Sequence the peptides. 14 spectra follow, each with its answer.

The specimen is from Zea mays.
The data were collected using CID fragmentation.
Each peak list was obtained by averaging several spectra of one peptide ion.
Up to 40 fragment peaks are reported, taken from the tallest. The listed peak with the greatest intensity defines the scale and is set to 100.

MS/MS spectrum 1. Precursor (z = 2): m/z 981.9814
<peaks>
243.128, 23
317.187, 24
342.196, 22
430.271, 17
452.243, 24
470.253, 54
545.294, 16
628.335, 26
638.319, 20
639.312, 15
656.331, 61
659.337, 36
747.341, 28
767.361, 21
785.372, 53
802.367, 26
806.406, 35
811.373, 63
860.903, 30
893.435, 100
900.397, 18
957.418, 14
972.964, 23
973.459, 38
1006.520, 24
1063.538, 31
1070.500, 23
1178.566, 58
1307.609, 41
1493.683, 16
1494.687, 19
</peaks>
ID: ELVQWEN[+0.9840]GLSFNDIAAR (99%)
Fragment assignments: y8 at 893.435, y14 2+ at 811.373, b5 at 656.331, y11 at 1178.566, b4 at 470.253, b6 at 785.372, y12 at 1307.609, parent-NH3 2+ at 973.459, y6 at 659.337, y7 at 806.406, y10 at 1063.538, y15 2+ at 860.903, y13 2+ at 747.341, y14-H2O 2+ at 802.367, a5 at 628.335, b4-H2O at 452.243, y9 at 1006.520, y3 at 317.187, parent-H2O 2+ at 972.964, b9 at 1070.500, b2 at 243.128, b3 at 342.196, b6-H2O at 767.361, b5-H2O at 638.319, y13 isotope at 1494.687, b7 at 900.397, y4 at 430.271, y13 at 1493.683, y5 at 545.294, b5-NH3 at 639.312, b8 at 957.418

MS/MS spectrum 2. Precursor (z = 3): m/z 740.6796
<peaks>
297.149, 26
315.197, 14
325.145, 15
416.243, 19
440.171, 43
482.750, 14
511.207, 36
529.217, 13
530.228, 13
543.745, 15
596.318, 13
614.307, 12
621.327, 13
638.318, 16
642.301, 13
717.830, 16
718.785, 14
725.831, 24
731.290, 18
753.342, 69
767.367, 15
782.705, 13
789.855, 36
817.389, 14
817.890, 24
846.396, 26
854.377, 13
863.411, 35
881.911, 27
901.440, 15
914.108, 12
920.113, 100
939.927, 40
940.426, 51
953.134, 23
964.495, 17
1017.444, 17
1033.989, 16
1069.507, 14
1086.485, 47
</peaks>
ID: EGGVDAIETYVFWN[+0.9840]GHEPAK (90%)
Fragment assignments: y7 at 753.342, y9 at 1086.485, b5-H2O at 440.171, y13 2+ at 789.855, b6-H2O at 511.207, y15 2+ at 881.911, y14 2+ at 846.396, y6 at 638.318, b4-H2O at 325.145, y9 2+ at 543.745, y3 at 315.197, b9-H2O at 854.377, b6 at 529.217, b7 at 642.301, a7 at 614.307

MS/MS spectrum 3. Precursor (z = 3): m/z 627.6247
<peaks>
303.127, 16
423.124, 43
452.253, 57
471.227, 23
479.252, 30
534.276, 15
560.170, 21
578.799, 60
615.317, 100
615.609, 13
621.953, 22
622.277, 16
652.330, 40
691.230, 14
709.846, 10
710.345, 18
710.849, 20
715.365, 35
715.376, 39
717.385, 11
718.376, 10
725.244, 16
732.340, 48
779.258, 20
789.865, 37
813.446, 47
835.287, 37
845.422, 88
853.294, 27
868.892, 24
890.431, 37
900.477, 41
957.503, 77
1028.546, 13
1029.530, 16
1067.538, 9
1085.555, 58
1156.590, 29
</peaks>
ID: GSGTC[+57.0215]DFAGAGSVVYHAPK (99%)
Fragment assignments: y5 at 615.317, y9 at 957.503, y12 2+ at 578.799, y11 at 1085.555, y4 at 452.253, y7 at 813.446, int. C[+57.0215]DF at 423.124, y8 at 900.477, y13 2+ at 652.330, y15 2+ at 789.865, b9-H2O at 835.287, y9 2+ at 479.252, y12 at 1156.590, b9 at 853.294, y17 2+ at 868.892, int. VYHA at 471.227, b6-H2O at 560.170, y14 2+ 2nd isotope at 710.849, y14 2+ isotope at 710.345, b7 at 725.244, b4 at 303.127, y11-H2O 2+ at 534.276, y10 at 1028.546, y14 2+ at 709.846, y11-H2O at 1067.538

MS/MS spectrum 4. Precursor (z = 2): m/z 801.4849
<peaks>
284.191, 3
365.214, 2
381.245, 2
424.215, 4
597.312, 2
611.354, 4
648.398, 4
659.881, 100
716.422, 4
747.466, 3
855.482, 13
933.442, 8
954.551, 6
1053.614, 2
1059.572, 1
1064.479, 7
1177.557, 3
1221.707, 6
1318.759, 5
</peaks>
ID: GLLPPAVVPQELQIK (90%)
Fragment assignments: y12 2+ at 659.881, y7 at 855.482, y8 at 954.551, y11 at 1221.707, y12 at 1318.759, y11 2+ at 611.354, y13 2+ at 716.422, b7 at 648.398, b8 at 747.466, b3 at 284.191, y9 at 1053.614, b4 at 381.245, int. PPAV at 365.214

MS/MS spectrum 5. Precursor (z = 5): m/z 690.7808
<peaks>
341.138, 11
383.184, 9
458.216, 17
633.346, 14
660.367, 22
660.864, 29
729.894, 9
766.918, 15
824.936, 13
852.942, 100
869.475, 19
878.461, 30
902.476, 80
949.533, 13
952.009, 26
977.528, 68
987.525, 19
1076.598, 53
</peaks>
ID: GILLDHATGVVIGETAVVGDNVSILHHVTLGGTGK (90%)
Fragment assignments: y17 2+ at 852.942, y18 2+ at 902.476, b10 at 977.528, b11 at 1076.598, b9 at 878.461, y13 2+ isotope at 660.864, y19 2+ at 952.009, y13 2+ at 660.367, y20 2+ at 987.525, y9 at 869.475, y15 2+ at 766.918, y7 at 633.346, a10 at 949.533, b15-H2O 2+ at 729.894

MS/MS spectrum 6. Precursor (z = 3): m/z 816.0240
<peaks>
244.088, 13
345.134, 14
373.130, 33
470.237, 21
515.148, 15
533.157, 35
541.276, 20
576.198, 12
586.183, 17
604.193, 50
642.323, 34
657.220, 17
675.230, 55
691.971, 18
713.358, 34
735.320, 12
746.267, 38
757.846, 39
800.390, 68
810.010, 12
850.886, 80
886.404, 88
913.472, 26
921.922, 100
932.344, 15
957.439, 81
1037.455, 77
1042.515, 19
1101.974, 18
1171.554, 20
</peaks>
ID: GDAEC[+57.0215]AAAWDEVEELSATASHAR (99%)
Fragment assignments: y17 2+ at 921.922, y16 2+ at 886.404, y18 2+ at 957.439, y15 2+ at 850.886, y19 2+ at 1037.455, y8 at 800.390, b7 at 675.230, b6 at 604.193, y14 2+ at 757.846, b8 at 746.267, b5 at 533.157, y7 at 713.358, y6 at 642.323, b4 at 373.130, y9 at 913.472, y4 at 470.237, y11 at 1171.554, y5 at 541.276, y10 at 1042.515, y20 2+ at 1101.974, b6-H2O at 586.183, b7-H2O at 657.220, b5-H2O at 515.148, b9 at 932.344, a4 at 345.134, b3 at 244.088, parent-H2O 3+ at 810.010, a6 at 576.198

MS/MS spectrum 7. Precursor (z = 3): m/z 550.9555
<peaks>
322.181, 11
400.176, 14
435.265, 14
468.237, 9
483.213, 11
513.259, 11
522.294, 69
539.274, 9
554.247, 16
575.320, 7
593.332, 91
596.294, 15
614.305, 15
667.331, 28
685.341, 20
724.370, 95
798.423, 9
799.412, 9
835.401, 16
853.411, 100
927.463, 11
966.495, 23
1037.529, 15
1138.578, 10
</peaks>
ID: GAEAALTAIEMASLFR (99%)
Fragment assignments: y7 at 853.411, y6 at 724.370, y5 at 593.332, y4 at 522.294, b8-H2O at 667.331, y8 at 966.495, b8 at 685.341, y7-H2O at 835.401, b7-H2O at 596.294, b7 at 614.305, y9 at 1037.529, b5 at 400.176, y3 at 435.265, y2 at 322.181, b6 at 513.259, b10 at 927.463, y10 at 1138.578, b9 at 798.423, y5-H2O at 575.320

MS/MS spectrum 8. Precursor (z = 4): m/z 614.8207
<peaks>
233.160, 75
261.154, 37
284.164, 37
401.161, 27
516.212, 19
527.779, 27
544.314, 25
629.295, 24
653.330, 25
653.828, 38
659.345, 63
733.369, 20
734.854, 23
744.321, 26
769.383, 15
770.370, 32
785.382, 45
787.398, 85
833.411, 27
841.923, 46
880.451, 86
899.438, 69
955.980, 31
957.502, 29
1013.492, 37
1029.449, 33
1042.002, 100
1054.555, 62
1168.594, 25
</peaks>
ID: FIIGDLDLTYHNPGIQDFIHK (99%)
Fragment assignments: y18 2+ at 1042.002, y6 at 787.398, a2 at 233.160, b16 2+ at 899.438, y5 at 659.345, y9 at 1054.555, y14 2+ at 841.923, y13 2+ at 785.382, y11 2+ isotope at 653.828, y2 at 284.164, b2 at 261.154, y17 2+ at 1013.492, y6-NH3 at 770.370, y16 2+ at 955.980, y8 at 957.502, y9 2+ at 527.779, int. GDLD at 401.161, y14-NH3 2+ at 833.411, y10 at 1168.594, y4 at 544.314, y11 2+ at 653.330, y12 2+ at 734.854, int. TYHN at 516.212, y6-H2O at 769.383

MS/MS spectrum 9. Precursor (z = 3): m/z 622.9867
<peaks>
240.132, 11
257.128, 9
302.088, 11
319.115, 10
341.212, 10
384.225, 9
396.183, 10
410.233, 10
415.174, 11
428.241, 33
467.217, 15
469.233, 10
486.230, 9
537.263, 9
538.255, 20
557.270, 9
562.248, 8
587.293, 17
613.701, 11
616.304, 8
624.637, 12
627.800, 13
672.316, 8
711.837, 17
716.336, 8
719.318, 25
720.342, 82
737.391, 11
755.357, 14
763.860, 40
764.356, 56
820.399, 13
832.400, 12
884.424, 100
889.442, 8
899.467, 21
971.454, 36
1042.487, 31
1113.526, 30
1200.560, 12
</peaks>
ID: GAVLSPAASAASPAEFHQR (99%)
Fragment assignments: y7 at 884.424, y14 2+ at 720.342, y15 2+ isotope at 764.356, y15 2+ at 763.860, y8 at 971.454, b5 at 428.241, y9 at 1042.487, y10 at 1113.526, y4 at 587.293, y14-NH3 2+ at 711.837, y16 2+ at 820.399, y11 at 1200.560, int. PAA at 240.132, int. PAASAA at 469.233, b4 at 341.212, b5-H2O at 410.233, y10 2+ at 557.270, y8 2+ at 486.230, y5 at 716.336

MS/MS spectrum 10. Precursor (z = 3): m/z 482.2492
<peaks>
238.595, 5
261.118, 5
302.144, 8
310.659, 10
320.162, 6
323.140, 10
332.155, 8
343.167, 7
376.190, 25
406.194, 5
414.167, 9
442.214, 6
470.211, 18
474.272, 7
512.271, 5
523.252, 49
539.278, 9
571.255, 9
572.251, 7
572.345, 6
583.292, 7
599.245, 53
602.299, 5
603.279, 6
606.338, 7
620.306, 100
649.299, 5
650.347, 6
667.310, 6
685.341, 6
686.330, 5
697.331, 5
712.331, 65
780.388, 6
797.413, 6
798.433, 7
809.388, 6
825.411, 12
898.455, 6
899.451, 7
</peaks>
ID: GQHFELLPFGSGR (99%)
Fragment assignments: y6 at 620.306, b6 at 712.331, b5 at 599.245, y5 at 523.252, y4 at 376.190, b4 at 470.211, b7 at 825.411, b3 at 323.140, y6 2+ at 310.659, int. HFE at 414.167, a5 at 571.255, y3-NH3 at 302.144, a4 at 442.214, a7 at 797.413, y12-H2O 2+ at 685.341, y6-NH3 at 603.279, y6-H2O at 602.299

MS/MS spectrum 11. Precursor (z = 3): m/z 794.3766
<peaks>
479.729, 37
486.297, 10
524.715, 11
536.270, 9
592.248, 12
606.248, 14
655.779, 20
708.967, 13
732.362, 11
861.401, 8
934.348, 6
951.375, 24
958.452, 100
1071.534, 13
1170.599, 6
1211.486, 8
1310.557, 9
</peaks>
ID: FLQMSDDNPYVIPEMDPTLR (90%)
Fragment assignments: y8 at 958.452, y8 2+ at 479.729, b8 at 951.375, y9 at 1071.534, y6 at 732.362, y4 at 486.297, y9 2+ at 536.270, b11 at 1310.557, b10 at 1211.486, y7 at 861.401, y10 at 1170.599, b8-NH3 at 934.348

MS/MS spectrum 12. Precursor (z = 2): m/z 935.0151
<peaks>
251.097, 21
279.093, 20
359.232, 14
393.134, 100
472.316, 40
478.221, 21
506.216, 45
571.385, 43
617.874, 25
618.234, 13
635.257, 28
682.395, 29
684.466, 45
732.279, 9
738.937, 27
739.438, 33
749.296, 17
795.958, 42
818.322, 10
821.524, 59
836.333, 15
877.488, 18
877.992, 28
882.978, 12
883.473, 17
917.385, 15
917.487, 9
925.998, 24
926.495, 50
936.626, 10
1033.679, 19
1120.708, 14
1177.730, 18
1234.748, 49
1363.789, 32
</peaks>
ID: DYNIEGGSVLHLVLALR (99%)
Fragment assignments: b3 at 393.134, y7 at 821.524, parent-NH3 2+ at 926.495, y12 at 1234.748, b4 at 506.216, y6 at 684.466, y5 at 571.385, y15 2+ at 795.958, y4 at 472.316, y14 2+ isotope at 739.438, y13 at 1363.789, y13 2+ at 682.395, b5 at 635.257, y16 2+ isotope at 877.992, y14 2+ at 738.937, y12 2+ at 617.874, parent-H2O 2+ at 925.998, a2 at 251.097, a4 at 478.221, b2 at 279.093, y9 at 1033.679, y16 2+ at 877.488, y11 at 1177.730, b7 at 749.296, b9-H2O at 917.385, b8 at 836.333, y3 at 359.232, y10 at 1120.708, b5-NH3 at 618.234, b8-H2O at 818.322, b7-NH3 at 732.279

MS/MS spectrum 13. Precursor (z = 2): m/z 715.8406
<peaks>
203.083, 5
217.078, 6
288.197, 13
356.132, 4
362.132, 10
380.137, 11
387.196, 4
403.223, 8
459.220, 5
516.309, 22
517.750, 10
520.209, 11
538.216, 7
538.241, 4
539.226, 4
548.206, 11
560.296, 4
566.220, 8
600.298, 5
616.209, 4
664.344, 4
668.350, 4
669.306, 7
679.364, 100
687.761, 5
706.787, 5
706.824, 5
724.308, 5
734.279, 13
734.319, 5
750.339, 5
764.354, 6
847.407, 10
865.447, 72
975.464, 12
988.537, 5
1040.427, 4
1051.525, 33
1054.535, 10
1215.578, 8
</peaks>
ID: ESYWWYLDLR (99%)
Fragment assignments: y5 at 679.364, y6 at 865.447, y7 at 1051.525, y4 at 516.309, y2 at 288.197, b5-H2O at 734.279, b4-H2O at 548.206, b3 at 380.137, b3-H2O at 362.132, y7-NH3 2+ at 517.750, y6-H2O at 847.407, b4 at 566.220, y3 at 403.223, a4 at 538.216, b2 at 217.078, parent-H2O 2+ at 706.824, a4 isotope at 539.226

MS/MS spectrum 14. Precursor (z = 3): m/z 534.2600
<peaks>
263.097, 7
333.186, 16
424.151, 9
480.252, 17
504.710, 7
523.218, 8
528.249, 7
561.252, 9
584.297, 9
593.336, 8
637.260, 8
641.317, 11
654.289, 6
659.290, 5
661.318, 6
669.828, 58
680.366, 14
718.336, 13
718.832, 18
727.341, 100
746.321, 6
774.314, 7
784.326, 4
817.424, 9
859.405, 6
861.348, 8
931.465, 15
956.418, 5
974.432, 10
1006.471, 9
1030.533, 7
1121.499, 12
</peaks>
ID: FN[+0.9840]GGGHVNHSIFWK (99%)
Fragment assignments: y13 2+ at 727.341, y12 2+ at 669.828, y13-H2O 2+ isotope at 718.832, y3 at 480.252, y2 at 333.186, y7 at 931.465, y5 at 680.366, y13-H2O 2+ at 718.336, b11 at 1121.499, y11 2+ at 641.317, y6 at 817.424, y9 2+ at 584.297, b11 2+ at 561.252, y4 at 593.336, b2 at 263.097, b10 2+ at 504.710, y8 at 1030.533, parent-H2O 3+ at 528.249, y12-NH3 2+ at 661.318, b8 at 784.326